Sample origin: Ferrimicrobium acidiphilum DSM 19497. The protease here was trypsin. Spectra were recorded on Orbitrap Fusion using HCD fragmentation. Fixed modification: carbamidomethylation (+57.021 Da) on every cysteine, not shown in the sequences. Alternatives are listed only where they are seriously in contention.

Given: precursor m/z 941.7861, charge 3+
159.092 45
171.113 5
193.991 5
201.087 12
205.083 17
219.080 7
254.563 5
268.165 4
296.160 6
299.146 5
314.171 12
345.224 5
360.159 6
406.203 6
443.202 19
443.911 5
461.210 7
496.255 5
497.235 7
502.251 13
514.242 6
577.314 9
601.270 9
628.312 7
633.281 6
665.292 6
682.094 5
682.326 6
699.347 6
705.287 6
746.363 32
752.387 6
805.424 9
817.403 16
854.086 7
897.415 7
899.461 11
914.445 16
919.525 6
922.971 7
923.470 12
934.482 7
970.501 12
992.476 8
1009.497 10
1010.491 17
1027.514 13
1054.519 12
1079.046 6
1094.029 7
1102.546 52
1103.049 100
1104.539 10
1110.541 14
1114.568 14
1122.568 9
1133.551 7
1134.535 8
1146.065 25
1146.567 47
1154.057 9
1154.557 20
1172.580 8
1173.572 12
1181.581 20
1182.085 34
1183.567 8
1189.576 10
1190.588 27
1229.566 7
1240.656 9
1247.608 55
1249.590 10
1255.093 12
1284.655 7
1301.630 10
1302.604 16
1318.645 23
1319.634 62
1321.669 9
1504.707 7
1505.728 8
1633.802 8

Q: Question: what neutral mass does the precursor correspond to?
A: Taking the proton mass 1.00728 off the m/z and then multiplying by 3 gives 2822.336 Da.

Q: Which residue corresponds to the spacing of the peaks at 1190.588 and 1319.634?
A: Spacing 129.046 -> glutamate (E), residue mass 129.043.

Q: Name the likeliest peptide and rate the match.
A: ANGSIANASGALYEWAGGYAFHLPTVAD (0.99)

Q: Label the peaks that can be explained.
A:
205.08	y2
502.25	y5
752.39	y7
899.46	y8
970.50	y9
1133.55	y10
1247.61	y12
1318.65	y13
1504.71	y14
628.31	b7
699.35	b8
914.45	b11
1027.51	b12
1190.59	b13
1319.63	b14
1505.73	b15
496.26	b6-18
497.24	b6-17
682.33	b8-17
897.42	b11-17
1009.50	b12-18
1010.49	b12-17
1172.58	b13-18
1173.57	b13-17
1301.63	b14-18
1302.60	b14-17
159.09	imm W

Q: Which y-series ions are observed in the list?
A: y2, y5, y7, y8, y9, y10, y12, y13 and y14.

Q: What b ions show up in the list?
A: b7, b8, b11, b12, b13, b14 and b15.

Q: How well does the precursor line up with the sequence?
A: m/z calculated: 941.7839. Resulting error: +2.3 ppm.

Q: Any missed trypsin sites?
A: No, none.